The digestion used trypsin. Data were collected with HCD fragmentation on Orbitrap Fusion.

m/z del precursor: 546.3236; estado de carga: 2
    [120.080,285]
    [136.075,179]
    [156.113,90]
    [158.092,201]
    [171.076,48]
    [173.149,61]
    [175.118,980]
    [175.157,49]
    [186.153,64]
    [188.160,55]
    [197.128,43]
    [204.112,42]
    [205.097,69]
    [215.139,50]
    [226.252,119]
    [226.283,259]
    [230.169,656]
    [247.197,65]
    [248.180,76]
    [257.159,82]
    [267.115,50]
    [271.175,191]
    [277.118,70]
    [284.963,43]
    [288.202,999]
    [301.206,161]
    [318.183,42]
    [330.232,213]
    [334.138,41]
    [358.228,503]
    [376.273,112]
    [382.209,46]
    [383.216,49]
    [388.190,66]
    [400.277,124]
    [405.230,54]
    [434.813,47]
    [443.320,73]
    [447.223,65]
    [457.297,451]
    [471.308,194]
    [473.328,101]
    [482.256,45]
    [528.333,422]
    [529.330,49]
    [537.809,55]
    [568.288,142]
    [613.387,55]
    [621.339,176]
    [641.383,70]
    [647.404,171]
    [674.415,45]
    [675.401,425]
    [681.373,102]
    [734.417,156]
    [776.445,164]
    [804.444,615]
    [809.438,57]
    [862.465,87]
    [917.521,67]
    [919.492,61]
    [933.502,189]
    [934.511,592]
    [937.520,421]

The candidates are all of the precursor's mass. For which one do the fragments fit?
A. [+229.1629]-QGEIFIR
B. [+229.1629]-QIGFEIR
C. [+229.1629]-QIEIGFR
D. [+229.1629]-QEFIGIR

Candidate B.

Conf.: 0.95
Peak identities: 120.080 immonium F; 158.092 y1-NH3; 175.118 y1; 205.097 int GF; 230.169 whole tag; 271.175 y2-NH3; 277.118 int FE; 288.202 y2; 318.183 int IGF; 330.232 a1; 334.138 int GFE; 358.228 b1; 443.320 a2; 447.223 int IGFE; 471.308 b2; 528.333 b3; 537.809 precursor-NH3++; 621.339 y5; 647.404 a4; 675.401 b4; 734.417 y6; 776.445 a5; 804.444 b5; 917.521 b6